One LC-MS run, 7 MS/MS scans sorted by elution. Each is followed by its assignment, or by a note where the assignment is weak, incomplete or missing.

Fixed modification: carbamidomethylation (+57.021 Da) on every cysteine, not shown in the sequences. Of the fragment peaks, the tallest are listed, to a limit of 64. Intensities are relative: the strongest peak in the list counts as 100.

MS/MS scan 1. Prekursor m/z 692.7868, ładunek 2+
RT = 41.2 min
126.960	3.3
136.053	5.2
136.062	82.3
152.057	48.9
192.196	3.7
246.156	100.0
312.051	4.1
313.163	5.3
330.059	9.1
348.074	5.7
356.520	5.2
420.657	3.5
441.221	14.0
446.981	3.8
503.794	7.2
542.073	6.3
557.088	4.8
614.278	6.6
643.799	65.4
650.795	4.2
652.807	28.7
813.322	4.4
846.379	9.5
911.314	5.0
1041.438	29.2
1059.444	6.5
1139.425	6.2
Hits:
#1 S(ph)RSQPCDLDAR: 85%
Cleavages seen: 3 of 10
Peak identities:
126.960	3.3 [?]
136.053	5.2 [?]
136.062	82.3 [?]
152.057	48.9 [?]
192.196	3.7 [?]
246.156	100.0 [y2]
312.051	4.1 [?]
313.163	5.3 [b3-98]
330.059	9.1 [?]
348.074	5.7 [?]
356.520	5.2 [?]
420.657	3.5 [?]
441.221	14.0 [b4-98]
446.981	3.8 [?]
503.794	7.2 [?]
542.073	6.3 [?]
557.088	4.8 [?]
614.278	6.6 [?]
643.799	65.4 [precursor-98(2+)]
650.795	4.2 [?]
652.807	28.7 [?]
813.322	4.4 [b7-98]
846.379	9.5 [y7]
911.314	5.0 [b7]
1041.438	29.2 [b9-98]
1059.444	6.5 [?]
1139.425	6.2 [b9]

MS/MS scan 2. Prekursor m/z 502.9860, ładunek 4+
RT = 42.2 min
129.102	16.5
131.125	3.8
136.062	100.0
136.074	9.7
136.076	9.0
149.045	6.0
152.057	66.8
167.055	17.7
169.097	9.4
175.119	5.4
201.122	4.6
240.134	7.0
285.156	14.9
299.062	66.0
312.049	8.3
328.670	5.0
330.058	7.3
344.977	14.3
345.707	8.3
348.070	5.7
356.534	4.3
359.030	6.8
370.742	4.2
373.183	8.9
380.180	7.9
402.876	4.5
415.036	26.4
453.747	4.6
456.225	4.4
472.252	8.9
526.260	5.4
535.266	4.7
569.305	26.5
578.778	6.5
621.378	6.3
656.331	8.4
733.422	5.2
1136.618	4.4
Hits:
#1 PAAPAAHSAHSASVSPVES(ph)R: 90%
Cleavages seen: 6 of 19 | Taxon: Homo sapiens
Peak identities:
129.102	16.5 [?]
131.125	3.8 [?]
136.062	100.0 [?]
136.074	9.7 [?]
136.076	9.0 [?]
149.045	6.0 [?]
152.057	66.8 [?]
167.055	17.7 [?]
169.097	9.4 [b2]
175.119	5.4 [y1]
201.122	4.6 [?]
240.134	7.0 [b3]
285.156	14.9 [y5-98(2+)]
299.062	66.0 [?]
312.049	8.3 [?]
328.670	5.0 [y6-98(2+)]
330.058	7.3 [?]
344.977	14.3 [?]
345.707	8.3 [?]
348.070	5.7 [?]
356.534	4.3 [?]
359.030	6.8 [?]
370.742	4.2 [?]
373.183	8.9 [y3-98]
380.180	7.9 [?]
402.876	4.5 [?]
415.036	26.4 [?]
453.747	4.6 [?]
456.225	4.4 [b10(2+)]
472.252	8.9 [y4-98]
526.260	5.4 [b12-18(2+)]
535.266	4.7 [b12(2+)]
569.305	26.5 [y5-98]
578.778	6.5 [b13(2+)]
621.378	6.3 [?]
656.331	8.4 [y6-98]
733.422	5.2 [?]
1136.618	4.4 [?]

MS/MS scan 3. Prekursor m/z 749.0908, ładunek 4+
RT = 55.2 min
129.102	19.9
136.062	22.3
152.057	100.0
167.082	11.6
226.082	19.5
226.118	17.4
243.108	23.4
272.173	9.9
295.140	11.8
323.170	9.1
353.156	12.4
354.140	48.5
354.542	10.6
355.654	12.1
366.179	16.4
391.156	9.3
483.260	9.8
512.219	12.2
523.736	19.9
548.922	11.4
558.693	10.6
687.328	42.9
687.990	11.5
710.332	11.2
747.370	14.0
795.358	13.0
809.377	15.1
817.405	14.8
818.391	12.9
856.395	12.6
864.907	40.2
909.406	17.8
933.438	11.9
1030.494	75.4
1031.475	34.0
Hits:
#1 QNQVAS(ph)PQPPHPGEITNAHNSSCISNK via the M+1 peak: 90%
Cleavages seen: 7 of 26 | Taxon: Homo sapiens
Peak identities:
129.102	19.9 [y1-18]
136.062	22.3 [?]
152.057	100.0 [?]
167.082	11.6 [?]
226.082	19.5 [b2-17]
226.118	17.4 [internal PQ]
243.108	23.4 [b2]
272.173	9.9 [?]
295.140	11.8 [?]
323.170	9.1 [internal PQP]
353.156	12.4 [b3-18]
354.140	48.5 [b3-17]
354.542	10.6 [?]
355.654	12.1 [?]
366.179	16.4 [?]
391.156	9.3 [?]
483.260	9.8 [?]
512.219	12.2 [?]
523.736	19.9 [y9(2+)]
548.922	11.4 [?]
558.693	10.6 [?]
687.328	42.9 [y19(3+)]
687.990	11.5 [?]
710.332	11.2 [?]
747.370	14.0 [?]
795.358	13.0 [y7]
809.377	15.1 [?]
817.405	14.8 [?]
818.391	12.9 [?]
856.395	12.6 [y16-17(2+)]
864.907	40.2 [y16(2+)]
909.406	17.8 [y8]
933.438	11.9 [y17(2+)]
1030.494	75.4 [y19(2+)]
1031.475	34.0 [?]

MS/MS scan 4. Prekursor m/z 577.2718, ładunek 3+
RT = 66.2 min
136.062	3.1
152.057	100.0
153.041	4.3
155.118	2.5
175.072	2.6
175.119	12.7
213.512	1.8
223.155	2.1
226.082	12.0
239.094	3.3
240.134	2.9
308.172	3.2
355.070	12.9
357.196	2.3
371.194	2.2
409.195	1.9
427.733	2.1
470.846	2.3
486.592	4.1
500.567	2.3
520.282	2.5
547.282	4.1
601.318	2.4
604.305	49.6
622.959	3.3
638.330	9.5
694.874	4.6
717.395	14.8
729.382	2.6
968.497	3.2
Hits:
#1 SSS(ph)LGHLNHLGGSLDR: 95%
Cleavages seen: 9 of 15 | Taxon: Homo sapiens
Peak identities:
136.062	3.1 [?]
152.057	100.0 [?]
153.041	4.3 [?]
155.118	2.5 [?]
175.072	2.6 [b2]
175.119	12.7 [y1]
213.512	1.8 [?]
223.155	2.1 [?]
226.082	12.0 [?]
239.094	3.3 [?]
240.134	2.9 [?]
308.172	3.2 [internal LGH]
355.070	12.9 [?]
357.196	2.3 [?]
371.194	2.2 [?]
409.195	1.9 [?]
427.733	2.1 [y8(2+)]
470.846	2.3 [?]
486.592	4.1 [?]
500.567	2.3 [?]
520.282	2.5 [?]
547.282	4.1 [y5]
601.318	2.4 [y11-17(2+)]
604.305	49.6 [y6]
622.959	3.3 [?]
638.330	9.5 [y12(2+)]
694.874	4.6 [y13(2+)]
717.395	14.8 [y7]
729.382	2.6 [y14-98(2+)]
968.497	3.2 [y9]

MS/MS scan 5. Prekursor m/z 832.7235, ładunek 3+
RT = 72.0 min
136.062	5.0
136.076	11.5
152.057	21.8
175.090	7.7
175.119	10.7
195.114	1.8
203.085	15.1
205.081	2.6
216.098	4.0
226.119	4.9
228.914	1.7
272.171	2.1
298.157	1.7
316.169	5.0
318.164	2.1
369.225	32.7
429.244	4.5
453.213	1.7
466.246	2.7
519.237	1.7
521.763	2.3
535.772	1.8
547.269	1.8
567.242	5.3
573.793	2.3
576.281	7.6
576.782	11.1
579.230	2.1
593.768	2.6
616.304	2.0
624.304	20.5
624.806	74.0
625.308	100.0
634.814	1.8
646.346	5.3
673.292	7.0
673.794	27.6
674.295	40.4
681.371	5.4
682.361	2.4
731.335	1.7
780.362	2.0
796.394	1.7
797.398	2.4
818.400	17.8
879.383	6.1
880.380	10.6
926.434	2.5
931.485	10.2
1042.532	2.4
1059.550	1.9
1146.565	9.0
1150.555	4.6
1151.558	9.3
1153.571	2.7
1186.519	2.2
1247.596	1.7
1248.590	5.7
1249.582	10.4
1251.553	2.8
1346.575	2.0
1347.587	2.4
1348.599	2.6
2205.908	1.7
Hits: unknown

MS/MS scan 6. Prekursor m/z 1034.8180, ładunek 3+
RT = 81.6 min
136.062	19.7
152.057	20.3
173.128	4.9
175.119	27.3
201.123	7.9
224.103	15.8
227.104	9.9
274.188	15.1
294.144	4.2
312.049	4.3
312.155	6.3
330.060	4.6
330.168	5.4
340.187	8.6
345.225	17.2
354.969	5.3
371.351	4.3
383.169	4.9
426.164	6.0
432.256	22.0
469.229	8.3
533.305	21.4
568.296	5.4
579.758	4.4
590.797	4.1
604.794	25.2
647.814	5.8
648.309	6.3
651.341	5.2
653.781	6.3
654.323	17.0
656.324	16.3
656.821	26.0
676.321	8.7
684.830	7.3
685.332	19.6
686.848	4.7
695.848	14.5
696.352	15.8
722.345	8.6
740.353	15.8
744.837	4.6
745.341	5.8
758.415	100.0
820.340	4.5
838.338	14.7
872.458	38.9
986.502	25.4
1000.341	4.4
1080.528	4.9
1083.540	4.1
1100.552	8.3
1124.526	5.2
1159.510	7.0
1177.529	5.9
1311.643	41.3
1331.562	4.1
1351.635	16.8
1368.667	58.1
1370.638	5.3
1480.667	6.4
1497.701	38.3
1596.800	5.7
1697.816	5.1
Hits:
#1 SPGSN(deam)SKVPEIEVT(ph)VEGPNNNNPQTSAVR: 60%
#2 S(ph)PGSNSKVPEIEVTVEGPNNNNPQTSAVR via the M+1 peak: 20%
Taxon: Homo sapiens
Peak identities under the best match:
136.062	19.7 [?]
152.057	20.3 [?]
173.128	4.9 [?]
175.119	27.3 [y1]
201.123	7.9 [?]
224.103	15.8 [b3-18]
227.104	9.9 [internal PE]
274.188	15.1 [y2]
294.144	4.2 [?]
312.049	4.3 [?]
312.155	6.3 [?]
330.060	4.6 [?]
330.168	5.4 [?]
340.187	8.6 [internal PEI]
345.225	17.2 [y3]
354.969	5.3 [?]
371.351	4.3 [?]
383.169	4.9 [internal GPNN]
426.164	6.0 [b5-18]
432.256	22.0 [y4]
469.229	8.3 [internal PEIE]
533.305	21.4 [y5]
568.296	5.4 [internal PEIEV]
579.758	4.4 [?]
590.797	4.1 [?]
604.794	25.2 [b12-18(2+)]
647.814	5.8 [y12-17(2+)]
648.309	6.3 [?]
651.341	5.2 [?]
653.781	6.3 [?]
654.323	17.0 [b13-18(2+)]
656.324	16.3 [y12(2+)]
656.821	26.0 [y12(2+) isotope]
676.321	8.7 [y13-17(2+)]
684.830	7.3 [y13(2+)]
685.332	19.6 [?]
686.848	4.7 [?]
695.848	14.5 [?]
696.352	15.8 [?]
722.345	8.6 [?]
740.353	15.8 [b8-18]
744.837	4.6 [b14-18(2+)]
745.341	5.8 [b14-18(2+) isotope]
758.415	100.0 [y7]
820.340	4.5 [?]
838.338	14.7 [?]
872.458	38.9 [y8]
986.502	25.4 [y9]
1000.341	4.4 [?]
1080.528	4.9 [b11-17]
1083.540	4.1 [?]
1100.552	8.3 [y10]
1124.526	5.2 [y20(2+)]
1159.510	7.0 [?]
1177.529	5.9 [?]
1311.643	41.3 [y12]
1331.562	4.1 [?]
1351.635	16.8 [y13-17]
1368.667	58.1 [y13]
1370.638	5.3 [?]
1480.667	6.4 [y14-17]
1497.701	38.3 [y14]
1596.800	5.7 [?]
1697.816	5.1 [?]

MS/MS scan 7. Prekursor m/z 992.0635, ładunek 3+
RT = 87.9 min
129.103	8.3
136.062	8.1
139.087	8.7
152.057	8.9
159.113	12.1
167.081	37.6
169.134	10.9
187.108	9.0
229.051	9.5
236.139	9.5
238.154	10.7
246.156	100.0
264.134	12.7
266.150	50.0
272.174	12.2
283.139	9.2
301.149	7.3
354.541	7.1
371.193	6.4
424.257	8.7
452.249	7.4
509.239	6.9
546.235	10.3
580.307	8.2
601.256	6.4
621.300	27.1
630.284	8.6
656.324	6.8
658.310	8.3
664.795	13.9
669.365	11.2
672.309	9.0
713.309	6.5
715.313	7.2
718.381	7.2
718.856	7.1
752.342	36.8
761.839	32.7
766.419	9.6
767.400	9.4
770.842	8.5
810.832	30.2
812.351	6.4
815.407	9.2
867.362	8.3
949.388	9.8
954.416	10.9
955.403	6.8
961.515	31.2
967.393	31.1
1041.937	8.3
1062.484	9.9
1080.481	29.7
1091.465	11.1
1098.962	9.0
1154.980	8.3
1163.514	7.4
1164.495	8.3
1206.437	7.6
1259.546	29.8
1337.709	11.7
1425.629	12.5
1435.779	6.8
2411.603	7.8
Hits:
#1 SVS(ph)PVQDLDDDTPPS(ph)PAHSDMPYDAR via the M+2 peak: 70%
#2 SVSPVQDLDDDT(ph)PPS(ph)PAHSDMPYDAR via the M+2 peak: 25%
These differ only in where the modification sits.
Taxon: Homo sapiens
Peak identities under the best match:
129.103	8.3 [?]
136.062	8.1 [?]
139.087	8.7 [?]
152.057	8.9 [?]
159.113	12.1 [a2]
167.081	37.6 [?]
169.134	10.9 [?]
187.108	9.0 [b2]
229.051	9.5 [?]
236.139	9.5 [?]
238.154	10.7 [?]
246.156	100.0 [y2]
264.134	12.7 [?]
266.150	50.0 [?]
272.174	12.2 [?]
283.139	9.2 [?]
301.149	7.3 [?]
354.541	7.1 [?]
371.193	6.4 [?]
424.257	8.7 [?]
452.249	7.4 [b5-98]
509.239	6.9 [?]
546.235	10.3 [y9(2+)]
580.307	8.2 [b6-98]
601.256	6.4 [?]
621.300	27.1 [y5]
630.284	8.6 [y11(2+)]
656.324	6.8 [?]
658.310	8.3 [?]
664.795	13.9 [y12-98(2+)]
669.365	11.2 [?]
672.309	9.0 [?]
713.309	6.5 [y13-98(2+)]
715.313	7.2 [?]
718.381	7.2 [?]
718.856	7.1 [?]
752.342	36.8 [y6]
761.839	32.7 [y14-98(2+)]
766.419	9.6 [?]
767.400	9.4 [?]
770.842	8.5 [?]
810.832	30.2 [y14(2+)]
812.351	6.4 [y15-98(2+)]
815.407	9.2 [?]
867.362	8.3 [y7]
949.388	9.8 [?]
954.416	10.9 [y8]
955.403	6.8 [?]
961.515	31.2 [?]
967.393	31.1 [y17-18(2+)]
1041.937	8.3 [?]
1062.484	9.9 [?]
1080.481	29.7 [?]
1091.465	11.1 [y9]
1098.962	9.0 [y20-98(2+)]
1154.980	8.3 [?]
1163.514	7.4 [?]
1164.495	8.3 [?]
1206.437	7.6 [?]
1259.546	29.8 [y11]
1337.709	11.7 [?]
1425.629	12.5 [y13-98]
1435.779	6.8 [?]
2411.603	7.8 [?]

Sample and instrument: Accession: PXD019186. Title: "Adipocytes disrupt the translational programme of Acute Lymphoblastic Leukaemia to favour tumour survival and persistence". The sample comes from Homo sapiens. Proteins were subjected to digestion with trypsin. Instrument: Q Exactive; fragmentation: HCD.